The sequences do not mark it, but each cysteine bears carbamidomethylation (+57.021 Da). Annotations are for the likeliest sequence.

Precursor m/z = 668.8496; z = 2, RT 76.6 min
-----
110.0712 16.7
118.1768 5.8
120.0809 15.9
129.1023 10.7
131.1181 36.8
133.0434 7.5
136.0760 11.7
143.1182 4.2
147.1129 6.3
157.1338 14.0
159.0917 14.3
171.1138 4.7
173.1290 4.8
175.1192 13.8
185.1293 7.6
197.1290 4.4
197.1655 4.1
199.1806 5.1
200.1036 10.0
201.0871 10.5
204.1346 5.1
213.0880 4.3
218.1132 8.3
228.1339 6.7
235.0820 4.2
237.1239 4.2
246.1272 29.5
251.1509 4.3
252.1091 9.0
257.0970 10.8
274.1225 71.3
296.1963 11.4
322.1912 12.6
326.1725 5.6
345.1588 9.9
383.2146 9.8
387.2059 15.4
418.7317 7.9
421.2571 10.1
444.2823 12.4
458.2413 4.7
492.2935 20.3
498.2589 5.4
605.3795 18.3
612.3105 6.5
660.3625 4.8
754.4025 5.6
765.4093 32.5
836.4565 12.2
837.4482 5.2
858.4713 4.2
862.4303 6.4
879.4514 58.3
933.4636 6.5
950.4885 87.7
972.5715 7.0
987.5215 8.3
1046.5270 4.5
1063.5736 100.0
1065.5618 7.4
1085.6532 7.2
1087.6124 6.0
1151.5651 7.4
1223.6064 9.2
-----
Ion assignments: 120.0809: F immonium; 133.0434: C(cam) immonium; 143.1182: int AV-CO; 157.1338: int LA-CO; 171.1138: int AV; 175.1192: y1; 185.1293: int LA; 246.1272: a2; 274.1225: b2; 322.1912: y2; 345.1588: int CLA; 387.2059: b3; 421.2571: y3; 458.2413: b4; 492.2935: y4; 605.3795: y5; 612.3105: y10^2; 765.4093: y6; 862.4303: y7-NH3; 879.4514: y7; 933.4636: y8-NH3; 950.4885: y8; 1063.5736: y9; 1223.6064: y10
Ranked matches:
1. LCLANCLAVFR: confident
PTMs: only the fixed ones
Molecular formula: C58H97N17O15S2
Theoretical neutral mass: 1335.6791 Da
Mass error: +4.1 ppm
Bond coverage: 10 of 10
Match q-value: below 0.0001
Species: Mus musculus

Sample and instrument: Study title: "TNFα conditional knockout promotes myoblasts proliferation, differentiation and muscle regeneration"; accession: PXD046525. Organism: Mus musculus. Conditions of this sample: material: primary myoblasts; genotype: floxed control (Tnf flox); time: 2 days differentiation; extract: nuclear protein fraction. The digest was prepared with trypsin. Precursors were fragmented using HCD; instrument: Orbitrap Exploris 480.